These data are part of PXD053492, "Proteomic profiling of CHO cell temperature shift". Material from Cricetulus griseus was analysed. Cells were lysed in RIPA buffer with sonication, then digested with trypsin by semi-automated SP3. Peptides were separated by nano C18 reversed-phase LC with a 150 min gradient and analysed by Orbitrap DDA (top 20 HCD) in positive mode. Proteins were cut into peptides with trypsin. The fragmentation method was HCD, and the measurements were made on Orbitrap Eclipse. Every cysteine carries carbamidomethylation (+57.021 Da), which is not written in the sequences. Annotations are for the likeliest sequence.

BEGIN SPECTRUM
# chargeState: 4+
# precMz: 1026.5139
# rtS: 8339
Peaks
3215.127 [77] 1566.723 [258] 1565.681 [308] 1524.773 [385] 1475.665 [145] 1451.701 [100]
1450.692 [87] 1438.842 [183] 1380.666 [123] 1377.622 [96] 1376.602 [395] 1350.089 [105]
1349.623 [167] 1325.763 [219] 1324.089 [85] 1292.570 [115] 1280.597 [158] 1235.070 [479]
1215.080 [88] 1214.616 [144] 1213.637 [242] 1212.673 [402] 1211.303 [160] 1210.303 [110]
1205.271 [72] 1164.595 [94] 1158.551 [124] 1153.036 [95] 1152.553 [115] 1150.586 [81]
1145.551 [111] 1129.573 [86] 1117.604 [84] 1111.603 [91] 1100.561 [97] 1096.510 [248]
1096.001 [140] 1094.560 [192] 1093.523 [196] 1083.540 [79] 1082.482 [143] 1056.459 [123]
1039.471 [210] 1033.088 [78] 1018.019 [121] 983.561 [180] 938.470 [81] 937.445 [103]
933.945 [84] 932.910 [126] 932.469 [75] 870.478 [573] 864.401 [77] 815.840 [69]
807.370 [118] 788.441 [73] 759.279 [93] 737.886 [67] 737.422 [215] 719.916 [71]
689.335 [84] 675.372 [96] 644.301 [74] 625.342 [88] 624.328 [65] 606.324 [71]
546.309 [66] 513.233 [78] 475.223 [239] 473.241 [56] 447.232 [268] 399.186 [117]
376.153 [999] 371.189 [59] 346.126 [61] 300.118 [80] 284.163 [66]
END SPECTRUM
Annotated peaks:
ion	m/z
y3	447.232
y4	546.309
y7	870.478
y8	983.561
y10	1212.673
y11	1325.763
y12	1438.842
y12++	719.916
y21+++	788.441
y32+++	1210.303
b3	376.153
b4	475.223
b24-H2O++	1324.089
b25-H2O++	1380.666
int(DPS)	300.118
int(PSDV)	399.186
int(PSDVN)	513.233
Interpretation: DM(ox)LVPTALWSGDHDWLADPSDVNILLTQIPNLVYHK
Estimated confidence: 0.90
Next best: n/a
Formula: C187H284N46O56S; Precursor error: -6.0 ppm; Matched intensity: 33%; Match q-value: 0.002; Observed mass: 4102.026 Da